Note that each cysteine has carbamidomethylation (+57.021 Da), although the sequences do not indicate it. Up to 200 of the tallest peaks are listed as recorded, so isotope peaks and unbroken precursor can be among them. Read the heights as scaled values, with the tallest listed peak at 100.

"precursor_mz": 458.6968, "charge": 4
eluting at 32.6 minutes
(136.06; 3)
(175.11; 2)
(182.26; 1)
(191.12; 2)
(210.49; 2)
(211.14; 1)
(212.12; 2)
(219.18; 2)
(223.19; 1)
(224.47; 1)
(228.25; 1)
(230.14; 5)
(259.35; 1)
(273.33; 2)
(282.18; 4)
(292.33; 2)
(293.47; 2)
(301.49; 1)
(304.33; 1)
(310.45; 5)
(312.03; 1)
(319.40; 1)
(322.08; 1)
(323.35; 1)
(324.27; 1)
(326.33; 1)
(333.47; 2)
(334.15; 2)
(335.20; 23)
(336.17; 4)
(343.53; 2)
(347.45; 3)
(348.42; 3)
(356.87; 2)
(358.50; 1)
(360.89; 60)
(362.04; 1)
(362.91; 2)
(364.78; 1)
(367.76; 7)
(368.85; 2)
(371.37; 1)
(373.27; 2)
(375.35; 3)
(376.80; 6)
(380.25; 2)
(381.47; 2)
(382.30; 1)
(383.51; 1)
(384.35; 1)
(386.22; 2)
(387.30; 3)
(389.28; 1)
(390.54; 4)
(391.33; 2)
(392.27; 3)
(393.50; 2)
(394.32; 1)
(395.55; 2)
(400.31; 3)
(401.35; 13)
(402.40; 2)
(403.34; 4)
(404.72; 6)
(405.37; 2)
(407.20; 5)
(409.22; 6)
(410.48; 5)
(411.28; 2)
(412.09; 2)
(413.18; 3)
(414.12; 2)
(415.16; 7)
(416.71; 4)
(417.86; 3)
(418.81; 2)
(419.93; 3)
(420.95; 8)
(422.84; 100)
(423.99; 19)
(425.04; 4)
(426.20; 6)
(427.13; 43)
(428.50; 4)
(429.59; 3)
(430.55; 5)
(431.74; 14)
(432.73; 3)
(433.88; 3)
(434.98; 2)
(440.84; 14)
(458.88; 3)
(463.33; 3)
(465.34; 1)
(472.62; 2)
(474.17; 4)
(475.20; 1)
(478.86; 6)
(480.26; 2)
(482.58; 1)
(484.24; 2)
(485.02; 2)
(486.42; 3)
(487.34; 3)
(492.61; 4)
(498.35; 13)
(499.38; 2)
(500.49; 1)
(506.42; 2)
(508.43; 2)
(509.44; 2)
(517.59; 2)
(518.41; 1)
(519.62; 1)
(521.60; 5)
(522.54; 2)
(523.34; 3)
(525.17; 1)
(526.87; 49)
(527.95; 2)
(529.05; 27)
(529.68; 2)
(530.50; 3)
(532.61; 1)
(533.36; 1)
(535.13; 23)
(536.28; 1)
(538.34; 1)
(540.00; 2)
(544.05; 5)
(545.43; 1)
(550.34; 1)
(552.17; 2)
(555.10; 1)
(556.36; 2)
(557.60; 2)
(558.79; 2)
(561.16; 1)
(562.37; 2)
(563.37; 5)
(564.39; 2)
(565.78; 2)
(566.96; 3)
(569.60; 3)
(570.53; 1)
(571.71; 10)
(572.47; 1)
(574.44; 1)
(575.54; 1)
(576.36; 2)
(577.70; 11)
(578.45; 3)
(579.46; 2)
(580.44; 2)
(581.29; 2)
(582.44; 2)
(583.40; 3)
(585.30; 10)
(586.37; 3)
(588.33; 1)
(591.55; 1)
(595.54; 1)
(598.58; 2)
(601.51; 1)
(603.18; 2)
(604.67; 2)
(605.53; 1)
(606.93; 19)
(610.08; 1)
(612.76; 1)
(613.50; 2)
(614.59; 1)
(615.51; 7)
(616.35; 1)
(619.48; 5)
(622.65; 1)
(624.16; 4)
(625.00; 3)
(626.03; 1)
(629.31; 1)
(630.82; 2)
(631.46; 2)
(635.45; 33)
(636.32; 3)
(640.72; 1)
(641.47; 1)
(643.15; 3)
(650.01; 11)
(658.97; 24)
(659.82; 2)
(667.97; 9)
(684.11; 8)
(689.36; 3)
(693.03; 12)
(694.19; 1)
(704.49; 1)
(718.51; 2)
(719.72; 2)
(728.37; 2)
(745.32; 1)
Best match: TKFADGCGHLCSYCR
Match confidence: 99%
Alternative assignments: n/a
Modified residues: only the fixed ones
Matched intensity: 23%
Backbone bonds with an ion: 10 of 14
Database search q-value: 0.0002
Neutral mass: 1830.758 Da
Fragment matches: y1 (175.11), b2 (230.14), y2 (335.20), y3 or y7²⁺ (498.35), y8²⁺ (526.87), b5 (563.37), b5+i (564.39), y14³⁺ (577.70), y4 (585.30), y4+i (586.37), y9²⁺ (606.93), y10²⁺ (635.45), b12-H2O²⁺ (658.97), b12²⁺ (667.97), y11²⁺ (693.03)

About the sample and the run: Species in the dataset: Mus musculus and Rattus norvegicus. The sample: material: brain membrane fraction; treatment: affinity purification with anti-NRX1A; method: Orbitrap Elite, CID top10. Protein digestion was performed with trypsin. Fragmentation method: CID. MS2 resolution: low (0.5 m/z tolerance).